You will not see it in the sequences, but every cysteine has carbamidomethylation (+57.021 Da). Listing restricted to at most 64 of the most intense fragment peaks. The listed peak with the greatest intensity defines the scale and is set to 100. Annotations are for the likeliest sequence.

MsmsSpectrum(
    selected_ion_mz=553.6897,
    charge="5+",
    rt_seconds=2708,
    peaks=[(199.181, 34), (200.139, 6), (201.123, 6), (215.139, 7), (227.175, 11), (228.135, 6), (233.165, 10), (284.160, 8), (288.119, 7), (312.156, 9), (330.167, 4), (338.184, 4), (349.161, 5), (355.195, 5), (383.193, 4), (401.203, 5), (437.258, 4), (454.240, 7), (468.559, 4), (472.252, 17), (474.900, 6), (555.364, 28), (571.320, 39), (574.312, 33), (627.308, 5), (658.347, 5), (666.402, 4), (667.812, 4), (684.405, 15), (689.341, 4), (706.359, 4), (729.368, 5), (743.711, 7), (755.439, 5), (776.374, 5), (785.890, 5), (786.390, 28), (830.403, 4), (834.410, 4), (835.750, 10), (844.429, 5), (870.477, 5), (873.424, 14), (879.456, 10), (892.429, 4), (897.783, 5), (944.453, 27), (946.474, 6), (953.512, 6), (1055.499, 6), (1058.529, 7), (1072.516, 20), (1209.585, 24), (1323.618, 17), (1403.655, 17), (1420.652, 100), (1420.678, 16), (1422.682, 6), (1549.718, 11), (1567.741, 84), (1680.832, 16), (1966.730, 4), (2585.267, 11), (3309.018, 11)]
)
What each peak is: y13 1567.74; b5 571.32; internal LI-CO 199.18; y4 574.31; y6 786.39; y8 944.45; y10 1209.59; y9 1072.52; y12-NH3 1403.66; b4 472.25; y11 1323.62; y14 1680.83; y12 1420.68; b6 684.41; y7 873.42; internal LI 227.18; y13-H2O 1549.72; y23+++ 879.46; internal DTL-H2O 312.16; b4-H2O 454.24; internal ADT 288.12; internal TL 215.14; y9-NH3 1055.50; internal TV 201.12; b9-H2O 953.51; b7 755.44; internal PNH 349.16; b8 870.48; internal IADT 401.20; internal DTL 330.17; y3 437.26; b6-H2O 666.40; y5 689.34; y2 338.18
Rank 1: KQNTVIADTLIFPNHQASPDHVYR
Match confidence: 99%
Mods: none; Calculated monoisotopic mass: 2763.4093 Da; Error: +1.0 ppm; Share of listed intensity explained: 64%; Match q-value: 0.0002; From protein: Oxidoreductase (CAALFM_C401510WA, Q5AML3); Species: Candida albicans; Observed mass: 2763.412 Da; Order not shown by the fragments: Q2-T4, T9-L10, Y23-R24

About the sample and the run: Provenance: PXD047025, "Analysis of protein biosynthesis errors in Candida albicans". The material is from Candida albicans. Recorded for this sample: strain: T0; genotype: wild type; material: cells; medium: YPD; time: exponential phase (OD 1.0-1.5). Proteolysis: trypsin. The instrument used was Q Exactive.